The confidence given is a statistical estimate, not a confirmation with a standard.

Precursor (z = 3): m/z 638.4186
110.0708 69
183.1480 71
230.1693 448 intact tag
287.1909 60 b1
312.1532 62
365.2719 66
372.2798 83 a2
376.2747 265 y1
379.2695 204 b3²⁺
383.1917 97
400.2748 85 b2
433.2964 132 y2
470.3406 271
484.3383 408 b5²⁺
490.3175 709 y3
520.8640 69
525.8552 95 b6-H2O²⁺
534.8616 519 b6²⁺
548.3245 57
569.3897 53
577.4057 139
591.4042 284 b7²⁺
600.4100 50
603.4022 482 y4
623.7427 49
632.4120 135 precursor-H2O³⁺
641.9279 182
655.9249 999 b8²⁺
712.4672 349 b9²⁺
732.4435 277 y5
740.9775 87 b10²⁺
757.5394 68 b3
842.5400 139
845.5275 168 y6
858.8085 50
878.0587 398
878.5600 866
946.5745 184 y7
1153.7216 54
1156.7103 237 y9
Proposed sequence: [TMT6plex]-GIK[TMT6plex]PITLELGGK[TMT6plex]
ID confidence: very high, 99%
Mods: a TMT 6/10/11-plex tag on the N-terminus, a TMT 6/10/11-plex tag on K3 and a TMT 6/10/11-plex tag on K12
Chemical formula: C80[13C]12H160N17[15N]3O22
Theoretical neutral mass: 1912.2330 Da
Mass error: +0.5 ppm
Cleavages seen: 10 of 11
Source protein: Aldehyde dehydrogenase domain-containing protein (ALDH9A1, A0ABI7W1L9)
Residues: 226-237
Organism: Felis catus
Observed mass: 1912.234 Da
Residues whose order the peaks leave open: P4-I5

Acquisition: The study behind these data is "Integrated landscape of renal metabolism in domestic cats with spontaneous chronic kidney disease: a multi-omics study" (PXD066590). Sampled organism(s): Felis catus. Digest: trypsin. The mass spectrometer was Orbitrap Fusion Lumos.